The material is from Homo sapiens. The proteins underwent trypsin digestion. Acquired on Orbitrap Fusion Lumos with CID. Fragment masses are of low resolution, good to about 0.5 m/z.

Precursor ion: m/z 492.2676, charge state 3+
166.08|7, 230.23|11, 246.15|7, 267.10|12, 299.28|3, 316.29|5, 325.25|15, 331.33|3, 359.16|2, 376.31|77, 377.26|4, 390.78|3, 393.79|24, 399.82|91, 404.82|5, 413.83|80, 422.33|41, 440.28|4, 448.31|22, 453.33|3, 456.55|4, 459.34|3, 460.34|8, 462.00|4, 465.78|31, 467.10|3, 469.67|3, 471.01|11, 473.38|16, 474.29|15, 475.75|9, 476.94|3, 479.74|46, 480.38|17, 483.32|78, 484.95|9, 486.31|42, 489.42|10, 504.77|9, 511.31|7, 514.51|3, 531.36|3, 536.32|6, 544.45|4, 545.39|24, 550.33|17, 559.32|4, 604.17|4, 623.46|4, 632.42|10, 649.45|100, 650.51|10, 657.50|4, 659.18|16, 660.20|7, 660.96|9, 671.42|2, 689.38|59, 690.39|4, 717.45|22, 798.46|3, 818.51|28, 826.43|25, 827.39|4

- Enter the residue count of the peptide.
  Peptide length = 8 residues.

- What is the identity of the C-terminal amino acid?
  Lysine (K)

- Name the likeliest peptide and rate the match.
  [TMT6plex]-WESGHC[Carbamidomethyl]LK[TMT6plex]
How sure: confident, 99%
Runners-up: none

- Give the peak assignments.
  325.25 → y3²⁺
376.31 → y1
377.26 → y1 isotope
393.79 → y4²⁺
413.83 → b5²⁺
422.33 → y5²⁺
465.78 → y6²⁺
484.95 → b6-H2O²⁺
486.31 → prec-H2O³⁺
489.42 → y2
545.39 → b2
550.33 → b7²⁺
632.42 → b3 or y3-NH3
649.45 → y3
650.51 → y3 isotope
689.38 → b4
690.39 → b4 isotope
826.43 → b5
827.39 → b5 isotope

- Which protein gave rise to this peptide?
  Deoxyribonuclease TATDN1 (TATDN1, Q6P1N9), residues 248 to 255.

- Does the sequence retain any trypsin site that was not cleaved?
  None.